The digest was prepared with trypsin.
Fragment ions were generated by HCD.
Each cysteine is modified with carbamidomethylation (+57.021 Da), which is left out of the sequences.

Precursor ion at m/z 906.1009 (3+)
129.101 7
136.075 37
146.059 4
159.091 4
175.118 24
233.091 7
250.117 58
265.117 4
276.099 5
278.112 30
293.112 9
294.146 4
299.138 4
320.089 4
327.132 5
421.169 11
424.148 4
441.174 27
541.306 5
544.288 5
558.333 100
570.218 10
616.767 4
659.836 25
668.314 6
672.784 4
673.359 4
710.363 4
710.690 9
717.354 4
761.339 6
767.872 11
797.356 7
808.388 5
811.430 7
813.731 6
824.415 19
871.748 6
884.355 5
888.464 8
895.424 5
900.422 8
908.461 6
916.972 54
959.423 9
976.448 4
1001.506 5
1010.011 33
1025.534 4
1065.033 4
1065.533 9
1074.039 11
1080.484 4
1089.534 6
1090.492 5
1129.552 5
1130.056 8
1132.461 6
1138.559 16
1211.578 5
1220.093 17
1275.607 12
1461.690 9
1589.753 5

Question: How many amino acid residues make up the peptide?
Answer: A total of 22 residues.

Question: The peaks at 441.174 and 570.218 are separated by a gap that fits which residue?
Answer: Gap: 129.044 | Match: glutamate (E) | Residue mass: 129.043

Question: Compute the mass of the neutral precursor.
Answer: Using (m/z − 1.00728) × 3, the mass is 2715.281 Da.

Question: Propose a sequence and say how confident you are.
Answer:
* NYYEQWGKLTDCVVMRDPASKR (confidence 0.99)

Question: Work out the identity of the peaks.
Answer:
175.118	y1+
558.333	y5+
673.359	y6+
659.836	y11++
717.354	y12++
767.872	y13++
824.415	y14++
888.464	y15++
916.972	y16++
1010.011	y17++
1074.039	y18++
1138.559	y19++
1220.093	y20++
813.731	y20+++
278.112	b2+
441.174	b3+
570.218	b4+
884.355	b6+
541.306	y5-NH3+
908.461	y16-NH3++
1001.506	y17-NH3++
1065.033	y18-H2O++
1065.533	y18-NH3++
1129.552	y19-H2O++
1130.056	y19-NH3++
1211.578	y20-NH3++
424.148	b3-NH3+
250.117	a2+
900.422	parent-NH3+++
265.117	int(YE-CO)
293.112	int(YE)
299.138	int(YY-CO)
327.132	int(YY)
421.169	int(YEQ)
136.075	immonium Y
159.091	immonium W